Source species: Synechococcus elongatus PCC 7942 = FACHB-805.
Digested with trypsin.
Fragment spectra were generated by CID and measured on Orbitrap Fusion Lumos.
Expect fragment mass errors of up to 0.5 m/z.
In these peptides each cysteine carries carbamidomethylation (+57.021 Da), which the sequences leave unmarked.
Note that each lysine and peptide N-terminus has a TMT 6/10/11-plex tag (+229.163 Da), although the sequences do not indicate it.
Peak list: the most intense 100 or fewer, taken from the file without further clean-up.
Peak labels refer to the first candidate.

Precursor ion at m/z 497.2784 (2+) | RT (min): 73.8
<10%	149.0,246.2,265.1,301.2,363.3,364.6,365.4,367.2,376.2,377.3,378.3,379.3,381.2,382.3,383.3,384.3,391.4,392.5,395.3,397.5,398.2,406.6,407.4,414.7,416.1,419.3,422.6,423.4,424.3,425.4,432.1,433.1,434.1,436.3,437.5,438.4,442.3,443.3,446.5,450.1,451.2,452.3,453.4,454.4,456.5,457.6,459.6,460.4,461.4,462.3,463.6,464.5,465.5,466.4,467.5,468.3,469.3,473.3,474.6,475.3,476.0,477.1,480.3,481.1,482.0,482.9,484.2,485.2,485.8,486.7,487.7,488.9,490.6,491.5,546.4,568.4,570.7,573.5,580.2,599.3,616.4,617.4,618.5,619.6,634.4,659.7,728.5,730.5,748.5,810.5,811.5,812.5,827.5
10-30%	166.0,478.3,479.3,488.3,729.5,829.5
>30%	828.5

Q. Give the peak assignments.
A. 828.5 is b6; 829.5 is b6 M+1; 166.0 is y1; 488.3 is p-H2O++; 729.5 is b5; 265.1 is y2; 810.5 is b6-H2O; 730.5 is b5 M+1; 616.4 is b4; 811.5 is b6-H2O M+1; 617.4 is b4 M+1

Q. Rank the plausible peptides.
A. ALSDLVM[Oxidation]
Estimated confidence: probable
Could also be: none close

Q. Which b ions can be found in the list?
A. b4, b5 and b6.

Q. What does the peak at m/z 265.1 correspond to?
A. The peak at m/z 265.1 is assigned to y2, which represents the last 2 residues (VM), charge 1+.

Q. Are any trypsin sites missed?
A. It has none.

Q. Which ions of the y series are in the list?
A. y1 and y2.